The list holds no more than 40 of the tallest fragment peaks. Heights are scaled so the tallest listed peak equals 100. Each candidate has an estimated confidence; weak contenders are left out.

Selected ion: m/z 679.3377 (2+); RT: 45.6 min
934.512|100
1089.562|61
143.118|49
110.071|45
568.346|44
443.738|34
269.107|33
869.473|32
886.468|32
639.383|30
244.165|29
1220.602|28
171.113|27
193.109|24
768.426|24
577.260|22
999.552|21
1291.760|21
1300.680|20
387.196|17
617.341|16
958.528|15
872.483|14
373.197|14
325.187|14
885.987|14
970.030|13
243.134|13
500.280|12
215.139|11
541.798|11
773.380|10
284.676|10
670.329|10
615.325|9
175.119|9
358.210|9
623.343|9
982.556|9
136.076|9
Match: HMMEELIEAVR 0.90
Modified residues: none | Molecular formula: C57H96N16O18S2 | Calculated monoisotopic mass: 1356.6530 Da | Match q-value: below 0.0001 | Observed mass: 1356.661 Da | Order taken from the database: E4-V10
Ions assigned: 175.119 y1, 958.528 y8, 1089.562 y9, 1220.602 y10, 269.107 b2, 670.329 prec-H2O++, 110.071 imm H

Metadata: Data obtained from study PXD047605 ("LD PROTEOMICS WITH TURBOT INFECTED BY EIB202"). Sample species: Scophthalmus maximus. Digest: trypsin. MS instrument: Q Exactive HF | fragmentation: HCD.